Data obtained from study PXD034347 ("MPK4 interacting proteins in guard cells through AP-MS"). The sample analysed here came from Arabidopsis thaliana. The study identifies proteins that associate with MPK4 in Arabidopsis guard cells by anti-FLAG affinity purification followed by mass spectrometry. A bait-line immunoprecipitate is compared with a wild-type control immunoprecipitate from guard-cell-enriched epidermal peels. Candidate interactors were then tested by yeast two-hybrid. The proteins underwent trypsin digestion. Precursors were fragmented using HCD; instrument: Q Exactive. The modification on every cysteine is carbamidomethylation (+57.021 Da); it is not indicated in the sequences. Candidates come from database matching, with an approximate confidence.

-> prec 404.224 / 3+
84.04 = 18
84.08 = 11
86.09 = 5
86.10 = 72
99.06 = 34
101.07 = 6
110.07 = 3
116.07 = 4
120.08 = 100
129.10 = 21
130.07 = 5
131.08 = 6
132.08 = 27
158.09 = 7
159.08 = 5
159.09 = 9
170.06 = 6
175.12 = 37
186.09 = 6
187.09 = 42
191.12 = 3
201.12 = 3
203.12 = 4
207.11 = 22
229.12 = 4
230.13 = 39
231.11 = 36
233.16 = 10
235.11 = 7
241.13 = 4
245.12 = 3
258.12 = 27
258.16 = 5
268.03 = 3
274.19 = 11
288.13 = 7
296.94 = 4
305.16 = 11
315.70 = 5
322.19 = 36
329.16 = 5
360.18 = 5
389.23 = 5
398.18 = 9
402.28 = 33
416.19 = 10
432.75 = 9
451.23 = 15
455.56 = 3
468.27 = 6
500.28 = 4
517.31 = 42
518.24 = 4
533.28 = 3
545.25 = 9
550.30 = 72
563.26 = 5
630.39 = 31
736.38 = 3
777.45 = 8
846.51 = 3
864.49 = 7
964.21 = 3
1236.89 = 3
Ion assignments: 84.04 Imm-Q-NH3, 84.08 Imm-K-NH3, 86.10 Imm-L/I, 101.07 a1, 120.08 Imm-F, 131.08 internal AS-CO, 158.09 y1-NH3, 159.08 internal AS, 175.12 y1, 201.12 internal ID-CO, 207.11 internal SF-CO, 229.12 internal ID, 235.11 internal SF, 258.12 b2-H2O, 274.19 y2, 315.70 y5++, 329.16 b3-H2O, 389.23 y6++, 402.28 y3, 416.19 b4-H2O, 432.75 y7++, 468.27 y8++, 500.28 y4-NH3, 517.31 y4, 563.26 b5-H2O, 630.39 y5, 777.45 y6, 864.49 y7
Ranking:
* QFASFIDKVR | near certain, 99%
Chemical formula: C56H87N15O15
Intensity explained: 52%
Protein match: Keratin, type II cytoskeletal 1 (KRT1, P04264)
Residues: 190-199
Organism: Homo sapiens
Neutral mass: 1209.650 Da